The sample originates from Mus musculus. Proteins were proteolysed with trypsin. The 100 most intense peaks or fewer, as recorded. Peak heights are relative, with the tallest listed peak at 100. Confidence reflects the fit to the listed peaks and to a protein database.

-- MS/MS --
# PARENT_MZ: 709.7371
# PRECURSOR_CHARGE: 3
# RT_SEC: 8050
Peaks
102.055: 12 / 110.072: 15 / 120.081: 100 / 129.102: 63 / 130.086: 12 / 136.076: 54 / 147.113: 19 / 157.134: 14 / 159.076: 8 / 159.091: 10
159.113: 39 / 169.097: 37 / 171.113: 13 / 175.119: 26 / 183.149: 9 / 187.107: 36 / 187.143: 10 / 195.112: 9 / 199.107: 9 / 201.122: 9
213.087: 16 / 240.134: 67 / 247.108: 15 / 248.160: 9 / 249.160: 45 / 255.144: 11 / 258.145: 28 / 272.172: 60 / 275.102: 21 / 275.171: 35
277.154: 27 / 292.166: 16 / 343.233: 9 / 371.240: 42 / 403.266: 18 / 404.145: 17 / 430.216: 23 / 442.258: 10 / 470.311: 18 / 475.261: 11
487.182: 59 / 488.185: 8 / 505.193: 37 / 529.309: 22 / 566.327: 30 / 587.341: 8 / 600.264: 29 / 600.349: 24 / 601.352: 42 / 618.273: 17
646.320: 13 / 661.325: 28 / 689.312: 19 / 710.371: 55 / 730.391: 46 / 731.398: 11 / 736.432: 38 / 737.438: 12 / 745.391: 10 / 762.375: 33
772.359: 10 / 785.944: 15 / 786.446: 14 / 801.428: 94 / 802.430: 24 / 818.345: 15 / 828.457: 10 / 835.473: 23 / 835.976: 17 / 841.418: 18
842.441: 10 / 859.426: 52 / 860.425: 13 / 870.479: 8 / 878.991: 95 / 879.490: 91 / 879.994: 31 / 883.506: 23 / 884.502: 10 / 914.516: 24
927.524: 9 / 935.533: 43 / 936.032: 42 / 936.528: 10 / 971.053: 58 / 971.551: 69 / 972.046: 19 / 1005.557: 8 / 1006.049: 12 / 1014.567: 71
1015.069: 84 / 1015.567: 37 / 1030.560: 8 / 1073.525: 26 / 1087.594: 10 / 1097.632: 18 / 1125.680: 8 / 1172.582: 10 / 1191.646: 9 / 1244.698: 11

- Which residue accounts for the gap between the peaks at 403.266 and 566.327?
  Subtraction gives 163.061, which matches the residue mass of tyrosine (Y) (163.063).

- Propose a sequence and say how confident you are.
  VSALSVVRDLGFFGIYKGAK (confident, 99%)

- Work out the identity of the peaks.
  imm(F) 120.081, y1-H2O 129.102, y1-NH3 130.086, imm(Y) 136.076, y1 147.113, internal-SA 159.076, a2 159.113, b2-H2O 169.097, internal-LG 171.113, b2 187.107, y2-NH3 201.122, b3-H2O 240.134, internal-IY-CO 249.160, b3 258.145, y3 275.171, internal-IY 277.154, internal-YK 292.166, y4 403.266, y8 2+ 442.258, y5 566.327, y7 736.432, y7 M+1 737.438, y14 2+ 785.944, y14 2+ M+1 786.446, y15 2+ 835.473, y15 2+ M+1 835.976, y16-NH3 2+ 870.479, y16 2+ 878.991, y16 2+ M+1 879.490, y16 2+ M+2 879.994, y8 883.506, y8 M+1 884.502, b9 927.524, y17 2+ 935.533, y17 2+ M+1 936.032, y17 2+ M+2 936.528, y18 2+ 971.053, y18 2+ M+1 971.551, y18 2+ M+2 972.046, y19-H2O 2+ 1005.557, y19-NH3 2+ 1006.049, y19 2+ 1014.567, y19 2+ M+1 1015.069, y19 2+ M+2 1015.567, y10 1087.594, b11 1097.632, b12 1244.698

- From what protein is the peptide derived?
  Electrogenic aspartate/glutamate antiporter SLC25A13, mitochondrial (Slc25a13, Q9QXX4), residues 469 to 488.

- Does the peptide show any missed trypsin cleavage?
  2, namely after R8 and K17.

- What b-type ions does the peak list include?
  b2, b3, b9, b11 and b12.

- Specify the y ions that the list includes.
  y1, y3, y4, y5, y7, y8, y10, y14, y15, y16, y17, y18 and y19.